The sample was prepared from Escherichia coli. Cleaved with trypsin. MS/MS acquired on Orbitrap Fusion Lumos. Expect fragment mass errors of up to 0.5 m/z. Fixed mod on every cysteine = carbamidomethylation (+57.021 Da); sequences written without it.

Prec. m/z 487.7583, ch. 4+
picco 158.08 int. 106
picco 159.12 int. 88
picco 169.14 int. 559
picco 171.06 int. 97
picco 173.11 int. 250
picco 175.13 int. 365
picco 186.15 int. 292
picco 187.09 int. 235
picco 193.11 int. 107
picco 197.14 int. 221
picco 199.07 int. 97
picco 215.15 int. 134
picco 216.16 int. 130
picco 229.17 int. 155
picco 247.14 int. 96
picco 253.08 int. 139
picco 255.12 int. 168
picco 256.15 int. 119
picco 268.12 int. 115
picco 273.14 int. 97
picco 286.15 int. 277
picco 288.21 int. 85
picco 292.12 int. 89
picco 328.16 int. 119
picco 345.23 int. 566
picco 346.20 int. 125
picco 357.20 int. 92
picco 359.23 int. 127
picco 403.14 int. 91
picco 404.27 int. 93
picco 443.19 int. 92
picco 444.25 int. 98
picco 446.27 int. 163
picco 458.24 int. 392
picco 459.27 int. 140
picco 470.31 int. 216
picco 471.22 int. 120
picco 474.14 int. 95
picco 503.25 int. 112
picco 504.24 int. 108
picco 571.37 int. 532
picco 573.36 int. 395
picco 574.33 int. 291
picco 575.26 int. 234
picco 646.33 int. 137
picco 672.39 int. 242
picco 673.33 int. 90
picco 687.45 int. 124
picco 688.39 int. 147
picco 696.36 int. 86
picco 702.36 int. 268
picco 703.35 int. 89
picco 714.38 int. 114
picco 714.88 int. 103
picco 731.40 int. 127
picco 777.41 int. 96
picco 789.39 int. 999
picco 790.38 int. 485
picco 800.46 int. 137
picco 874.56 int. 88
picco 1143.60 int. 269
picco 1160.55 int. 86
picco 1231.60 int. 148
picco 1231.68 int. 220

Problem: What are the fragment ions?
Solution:
y1 +R	175.13
y2 +L	288.21
y3 +G	345.23
y4 +E	474.14
y5 +P	571.37
y5²⁺	286.15
y6 +T	672.39
y7 +K	800.46
y11	1160.55
y12 +A	1231.68
y14²⁺ +PV	714.38
b2 +TA	173.11
y1-NH3	158.08
y11-NH3	1143.60
b5-H2O	503.25
b10-H2O²⁺ or b10-NH3²⁺	458.24
y6 M+1	673.33

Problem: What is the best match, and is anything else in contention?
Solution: TAGYKPVASGSEKTPEGLR
P(correct): 0.99
Next best: none in contention

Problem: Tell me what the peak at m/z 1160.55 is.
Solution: The ion y11 gives the peak at m/z 1160.55; it corresponds to the last 11 residues (SGSEKTPEGLR), charge 1+.

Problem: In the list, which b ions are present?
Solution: b2.

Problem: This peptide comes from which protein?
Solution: ATP-dependent dethiobiotin synthetase BioD 1 (bioD1, Q8X821), residues 34 to 52.

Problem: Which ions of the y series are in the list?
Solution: y1, y2, y3, y4, y5, y6, y7, y11, y12 and y14.